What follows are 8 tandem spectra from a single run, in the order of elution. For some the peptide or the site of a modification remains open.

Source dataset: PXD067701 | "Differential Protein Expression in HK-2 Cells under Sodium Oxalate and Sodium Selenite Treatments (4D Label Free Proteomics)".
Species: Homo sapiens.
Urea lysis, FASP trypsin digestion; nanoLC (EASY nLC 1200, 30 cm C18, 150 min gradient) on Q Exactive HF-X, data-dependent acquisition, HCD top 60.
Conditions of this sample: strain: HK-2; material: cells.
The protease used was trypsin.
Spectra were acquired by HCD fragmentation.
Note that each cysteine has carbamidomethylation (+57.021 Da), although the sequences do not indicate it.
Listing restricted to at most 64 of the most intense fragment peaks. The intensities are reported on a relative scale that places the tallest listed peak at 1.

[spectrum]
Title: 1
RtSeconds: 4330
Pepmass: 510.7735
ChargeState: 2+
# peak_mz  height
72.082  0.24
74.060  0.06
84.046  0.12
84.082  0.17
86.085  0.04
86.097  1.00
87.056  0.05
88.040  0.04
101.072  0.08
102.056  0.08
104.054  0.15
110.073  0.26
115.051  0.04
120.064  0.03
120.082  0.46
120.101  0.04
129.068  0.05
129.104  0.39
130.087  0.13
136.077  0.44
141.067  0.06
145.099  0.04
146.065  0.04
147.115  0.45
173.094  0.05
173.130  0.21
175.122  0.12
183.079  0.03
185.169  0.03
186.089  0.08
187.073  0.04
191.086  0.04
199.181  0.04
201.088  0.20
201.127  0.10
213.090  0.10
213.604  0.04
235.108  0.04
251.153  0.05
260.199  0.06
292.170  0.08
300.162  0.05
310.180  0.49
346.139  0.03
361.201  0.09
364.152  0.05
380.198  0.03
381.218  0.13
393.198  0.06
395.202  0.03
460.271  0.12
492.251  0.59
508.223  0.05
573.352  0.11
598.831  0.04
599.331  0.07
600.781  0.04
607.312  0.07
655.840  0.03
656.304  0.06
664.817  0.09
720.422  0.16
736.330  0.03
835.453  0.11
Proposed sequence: GGADFLVWR [probable, 95%]
Mods: none | Molecular formula: C48H69N13O12 | Theoretical neutral mass: 1019.5189 Da | Precursor error: +13.3 ppm | Matched intensity: 31% | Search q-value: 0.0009 | Termini: one end was not made by the enzyme
Fragment annotation:
y_1	175.12
y_2	361.20
y_3	460.27
y_4	573.35
y_5	720.42
y_6	835.45
b_2	115.05
b_3	186.09
a_2	87.06
imm. V	72.08
imm. L/I	86.10
imm. D	88.04
imm. F	120.08

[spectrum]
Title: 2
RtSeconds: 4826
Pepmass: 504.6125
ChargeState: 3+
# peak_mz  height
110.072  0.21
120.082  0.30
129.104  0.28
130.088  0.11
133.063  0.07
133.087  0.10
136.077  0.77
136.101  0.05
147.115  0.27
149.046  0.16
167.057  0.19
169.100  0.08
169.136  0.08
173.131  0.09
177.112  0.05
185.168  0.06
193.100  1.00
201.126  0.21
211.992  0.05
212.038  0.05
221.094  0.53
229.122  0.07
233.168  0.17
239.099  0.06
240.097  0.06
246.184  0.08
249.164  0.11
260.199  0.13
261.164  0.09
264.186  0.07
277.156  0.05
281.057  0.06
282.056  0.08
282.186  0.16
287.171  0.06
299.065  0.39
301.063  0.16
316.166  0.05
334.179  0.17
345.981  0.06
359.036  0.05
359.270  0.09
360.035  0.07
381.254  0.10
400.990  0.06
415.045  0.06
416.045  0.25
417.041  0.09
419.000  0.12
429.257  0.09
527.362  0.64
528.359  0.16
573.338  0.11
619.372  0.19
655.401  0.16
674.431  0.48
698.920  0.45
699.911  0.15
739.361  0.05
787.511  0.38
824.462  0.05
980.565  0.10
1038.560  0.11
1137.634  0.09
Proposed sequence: no peptide assigned

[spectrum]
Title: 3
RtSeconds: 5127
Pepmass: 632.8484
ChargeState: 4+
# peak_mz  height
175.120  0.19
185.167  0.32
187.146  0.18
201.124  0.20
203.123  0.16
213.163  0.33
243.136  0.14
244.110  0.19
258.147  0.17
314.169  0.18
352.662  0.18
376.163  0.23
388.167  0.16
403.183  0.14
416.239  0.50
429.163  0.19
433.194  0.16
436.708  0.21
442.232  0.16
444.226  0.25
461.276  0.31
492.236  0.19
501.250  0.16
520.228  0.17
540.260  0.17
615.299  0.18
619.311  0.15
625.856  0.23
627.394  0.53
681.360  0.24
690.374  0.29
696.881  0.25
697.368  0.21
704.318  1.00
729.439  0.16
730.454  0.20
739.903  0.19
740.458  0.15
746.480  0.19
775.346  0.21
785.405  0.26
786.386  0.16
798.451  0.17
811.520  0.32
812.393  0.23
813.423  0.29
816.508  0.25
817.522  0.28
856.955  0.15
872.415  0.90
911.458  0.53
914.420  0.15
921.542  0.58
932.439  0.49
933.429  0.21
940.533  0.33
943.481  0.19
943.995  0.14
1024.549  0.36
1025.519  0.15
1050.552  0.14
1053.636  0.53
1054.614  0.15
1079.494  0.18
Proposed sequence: no peptide assigned

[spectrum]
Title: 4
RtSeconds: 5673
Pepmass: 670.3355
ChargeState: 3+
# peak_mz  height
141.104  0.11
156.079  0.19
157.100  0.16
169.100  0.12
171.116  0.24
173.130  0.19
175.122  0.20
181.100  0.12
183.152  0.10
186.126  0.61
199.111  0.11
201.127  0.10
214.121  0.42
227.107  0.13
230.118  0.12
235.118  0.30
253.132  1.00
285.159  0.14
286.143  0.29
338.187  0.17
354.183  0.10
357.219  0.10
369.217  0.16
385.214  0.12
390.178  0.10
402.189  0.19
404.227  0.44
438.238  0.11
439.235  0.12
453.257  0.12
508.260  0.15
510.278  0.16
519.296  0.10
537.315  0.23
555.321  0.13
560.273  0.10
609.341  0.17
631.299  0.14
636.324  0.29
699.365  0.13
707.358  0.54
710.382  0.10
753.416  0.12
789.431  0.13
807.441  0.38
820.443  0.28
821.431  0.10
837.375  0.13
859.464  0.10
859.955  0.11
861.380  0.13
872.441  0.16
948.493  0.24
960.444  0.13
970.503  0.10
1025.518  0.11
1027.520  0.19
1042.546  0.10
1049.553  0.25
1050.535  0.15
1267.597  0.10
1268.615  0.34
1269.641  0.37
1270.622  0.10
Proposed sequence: GVEDPEYAVTQLAQTTMR [confident, 99%]
Mods: none | Molecular formula: C85H137N23O31S | Theoretical neutral mass: 2007.9572 Da | Precursor error: +13.7 ppm | Matched intensity: 22% | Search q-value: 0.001 | Termini: one end was not made by the enzyme
Fragment annotation:
y_1	175.12
y_4	508.26
y_5	636.32
y_6	707.36
y_6^2	354.18
y_7	820.44
y_8	948.49
y_9	1049.55
b_2	157.10
b_3	286.14
b_8	861.38
b_9	960.44

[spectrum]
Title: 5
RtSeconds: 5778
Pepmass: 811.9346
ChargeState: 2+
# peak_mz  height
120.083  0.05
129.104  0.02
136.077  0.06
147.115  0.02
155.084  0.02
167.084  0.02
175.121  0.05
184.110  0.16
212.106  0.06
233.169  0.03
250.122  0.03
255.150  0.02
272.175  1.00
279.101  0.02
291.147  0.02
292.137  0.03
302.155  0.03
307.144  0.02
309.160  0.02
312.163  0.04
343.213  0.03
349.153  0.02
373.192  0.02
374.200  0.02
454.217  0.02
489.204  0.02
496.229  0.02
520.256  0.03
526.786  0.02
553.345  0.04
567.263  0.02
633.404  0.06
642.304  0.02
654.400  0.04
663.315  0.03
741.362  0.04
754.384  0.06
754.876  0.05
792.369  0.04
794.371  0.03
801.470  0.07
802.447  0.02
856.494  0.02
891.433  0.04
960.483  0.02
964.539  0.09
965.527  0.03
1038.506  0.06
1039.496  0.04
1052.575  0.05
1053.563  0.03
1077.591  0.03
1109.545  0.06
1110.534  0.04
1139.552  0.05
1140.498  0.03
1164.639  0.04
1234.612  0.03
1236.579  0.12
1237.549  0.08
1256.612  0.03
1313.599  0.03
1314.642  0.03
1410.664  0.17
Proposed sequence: ESLESLYFTPIPAR [probable, 85%]
Mods: none | Molecular formula: C75H115N17O23 | Theoretical neutral mass: 1621.8352 Da | Precursor error: +12.0 ppm | Matched intensity: 15% | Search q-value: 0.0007 | Termini: one end was not made by the enzyme
Fragment annotation:
y_1	175.12
y_3	343.21
y_5	553.35
y_6	654.40
y_7	801.47
y_8	964.54
y_9	1077.59
y_10	1164.64
b_3-18	312.16
imm. F	120.08
imm. Y	136.08

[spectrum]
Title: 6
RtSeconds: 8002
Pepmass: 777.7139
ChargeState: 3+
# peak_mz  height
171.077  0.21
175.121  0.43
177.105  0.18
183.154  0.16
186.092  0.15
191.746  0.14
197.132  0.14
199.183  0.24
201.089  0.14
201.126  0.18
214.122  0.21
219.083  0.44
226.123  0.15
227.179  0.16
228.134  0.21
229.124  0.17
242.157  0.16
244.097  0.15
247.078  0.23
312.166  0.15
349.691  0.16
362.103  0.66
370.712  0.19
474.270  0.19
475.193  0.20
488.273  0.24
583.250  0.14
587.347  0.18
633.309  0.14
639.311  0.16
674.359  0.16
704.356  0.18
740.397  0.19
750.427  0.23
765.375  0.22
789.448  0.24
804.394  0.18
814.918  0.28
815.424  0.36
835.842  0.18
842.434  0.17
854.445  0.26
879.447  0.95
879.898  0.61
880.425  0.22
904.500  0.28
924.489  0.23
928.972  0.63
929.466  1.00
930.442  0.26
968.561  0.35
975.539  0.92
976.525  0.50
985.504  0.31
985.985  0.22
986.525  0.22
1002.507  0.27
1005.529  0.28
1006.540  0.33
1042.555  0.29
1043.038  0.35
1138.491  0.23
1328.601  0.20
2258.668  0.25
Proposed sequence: DMDLVEVNEAFAPQYLAVER + a sodium ion in place of a proton (+21.982 Da) (site open) [probable, 90%]
Fragment annotation:
y_1	175.12
y_4	474.27
y_6	750.43
y_8	975.54
y_8^2	488.27
y_13^2	765.38
y_14^2	814.92
y_15^2	879.45
y_16^2	928.97
y_17^2	985.50
y_18^2	1043.04
b_2	247.08
b_3	362.10
b_4	475.19
b_10	1138.49
y_4-17^2	229.12
y_17-18^2	976.53
a_2	219.08
y_14^2+i	815.42
y_16^2+i	929.47

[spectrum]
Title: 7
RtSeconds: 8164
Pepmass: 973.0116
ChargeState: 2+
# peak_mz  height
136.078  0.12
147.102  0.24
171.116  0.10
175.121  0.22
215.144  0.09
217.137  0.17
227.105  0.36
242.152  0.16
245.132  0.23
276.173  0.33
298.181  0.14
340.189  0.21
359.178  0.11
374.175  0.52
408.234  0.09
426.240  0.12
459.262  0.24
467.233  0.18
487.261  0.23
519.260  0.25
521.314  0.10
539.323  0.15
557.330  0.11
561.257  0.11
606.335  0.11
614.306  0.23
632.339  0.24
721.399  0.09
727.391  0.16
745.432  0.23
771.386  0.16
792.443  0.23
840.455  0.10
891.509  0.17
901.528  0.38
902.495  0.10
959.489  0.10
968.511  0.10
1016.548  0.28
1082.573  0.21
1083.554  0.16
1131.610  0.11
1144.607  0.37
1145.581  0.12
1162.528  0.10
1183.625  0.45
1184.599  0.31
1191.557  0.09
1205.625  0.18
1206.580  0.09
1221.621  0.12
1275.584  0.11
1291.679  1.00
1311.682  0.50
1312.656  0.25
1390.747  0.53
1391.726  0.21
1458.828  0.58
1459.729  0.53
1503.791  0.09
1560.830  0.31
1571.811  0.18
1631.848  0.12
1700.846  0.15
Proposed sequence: FPEIFQTNQLLFYER [confident, 99%]
Mods: none | Molecular formula: C93H133N21O25 | Theoretical neutral mass: 1943.9781 Da | Precursor error: +15.7 ppm | Matched intensity: 30% | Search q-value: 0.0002 | Termini: one end was not made by the enzyme
Fragment annotation:
y_1	175.12
y_3	467.23
y_4	614.31
y_5	727.39
y_6	840.46
y_7	968.51
y_8	1082.57
y_9	1183.63
y_10	1311.68
y_12	1571.81
y_13	1700.85
b_2	245.13
b_3	374.18
b_4	487.26
b_8-18	959.49
a_2	217.14
a_4	459.26
PEI internal	340.19
imm. Y	136.08

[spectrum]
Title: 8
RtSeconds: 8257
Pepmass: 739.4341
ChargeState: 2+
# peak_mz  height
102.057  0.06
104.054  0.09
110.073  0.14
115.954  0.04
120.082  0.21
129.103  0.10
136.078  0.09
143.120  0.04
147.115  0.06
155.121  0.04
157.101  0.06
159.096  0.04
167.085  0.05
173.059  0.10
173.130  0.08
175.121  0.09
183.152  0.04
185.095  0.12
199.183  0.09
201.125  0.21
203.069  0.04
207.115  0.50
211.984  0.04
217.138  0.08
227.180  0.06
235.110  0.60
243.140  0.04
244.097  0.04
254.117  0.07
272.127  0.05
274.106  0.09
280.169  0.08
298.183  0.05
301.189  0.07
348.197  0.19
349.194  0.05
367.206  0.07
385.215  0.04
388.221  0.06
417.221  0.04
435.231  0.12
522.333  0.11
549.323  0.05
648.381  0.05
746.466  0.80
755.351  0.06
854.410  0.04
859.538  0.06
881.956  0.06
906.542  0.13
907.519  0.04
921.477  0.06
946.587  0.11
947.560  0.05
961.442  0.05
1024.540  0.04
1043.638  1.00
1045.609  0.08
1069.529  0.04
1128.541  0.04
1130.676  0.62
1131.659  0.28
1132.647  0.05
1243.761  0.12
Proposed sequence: SFISPSIPITFLR [confident, 99%]
Mods: none | Molecular formula: C71H112N16O18 | Theoretical neutral mass: 1476.8341 Da | Precursor error: +13.3 ppm | Matched intensity: 64% | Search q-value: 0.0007 | Termini: one end was not made by the enzyme
Fragment annotation:
y_1	175.12
y_6	746.47
y_8	946.59
y_9	1043.64
y_10	1130.68
y_11	1243.76
b_2	235.11
b_3	348.20
b_4	435.23
b_4-18	417.22
a_2	207.12
SP-28 internal	157.10
SP-18 internal	167.09
IS-28 internal	173.13
SP internal	185.10
IS internal	201.13
SPS-18 internal	254.12
SPS internal	272.13
ISP-18 internal	280.17
ISP internal	298.18
ISPS internal	385.22
imm. F	120.08